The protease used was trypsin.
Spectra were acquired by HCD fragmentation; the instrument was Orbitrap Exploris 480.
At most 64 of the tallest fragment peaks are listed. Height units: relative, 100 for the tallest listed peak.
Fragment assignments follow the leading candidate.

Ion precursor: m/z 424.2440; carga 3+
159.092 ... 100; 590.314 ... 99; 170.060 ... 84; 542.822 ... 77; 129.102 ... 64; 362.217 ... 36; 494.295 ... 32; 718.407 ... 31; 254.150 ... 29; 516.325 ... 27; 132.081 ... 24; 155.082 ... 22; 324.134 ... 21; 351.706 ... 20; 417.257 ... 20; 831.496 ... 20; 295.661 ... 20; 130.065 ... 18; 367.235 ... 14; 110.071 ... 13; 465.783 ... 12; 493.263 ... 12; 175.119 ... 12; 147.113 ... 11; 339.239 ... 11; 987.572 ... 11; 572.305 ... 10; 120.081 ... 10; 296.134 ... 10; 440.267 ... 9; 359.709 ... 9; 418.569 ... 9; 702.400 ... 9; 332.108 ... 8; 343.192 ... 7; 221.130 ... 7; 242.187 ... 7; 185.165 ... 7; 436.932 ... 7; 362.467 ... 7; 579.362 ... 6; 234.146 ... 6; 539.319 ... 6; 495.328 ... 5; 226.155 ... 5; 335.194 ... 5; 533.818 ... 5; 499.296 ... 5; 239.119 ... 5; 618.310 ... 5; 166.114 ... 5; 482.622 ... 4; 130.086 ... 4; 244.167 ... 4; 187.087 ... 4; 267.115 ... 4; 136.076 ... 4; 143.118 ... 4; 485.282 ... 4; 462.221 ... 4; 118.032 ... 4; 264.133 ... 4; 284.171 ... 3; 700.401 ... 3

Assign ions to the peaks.
147.11 (y1 +K) | 234.15 (y2 +S) | 335.19 (y3 +T) | 493.26 (y5 +GT) | 590.31 (y6 +P) | 295.66 (y6 2+) | 718.41 (y7 +K) | 359.71 (y7 2+) | 831.50 (y8 +I) | 465.78 (y9 2+ +V) | 987.57 (y10 +G) | 494.30 (y10 2+) | 542.82 (y11 2+ +P) | 362.22 (y11 3+) | 129.10 (y1-H2O) | 130.09 (y1-NH3) | 572.31 (y6-H2O) | 700.40 (y7-H2O) | 485.28 (y10-H2O 2+) | 533.82 (y11-H2O 2+) | 418.57 (prec-NH3 3+) | 155.08 (int PG) | 226.16 (int KP) | 242.19 (int IK) | 254.15 (int PGV) | 339.24 (int IKP) | 367.24 (int PGVI) | 495.33 (int PGVIK) | 159.09 (imm(W))

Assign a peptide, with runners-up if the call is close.
WPGVIKPGTTSK (confidence 99%)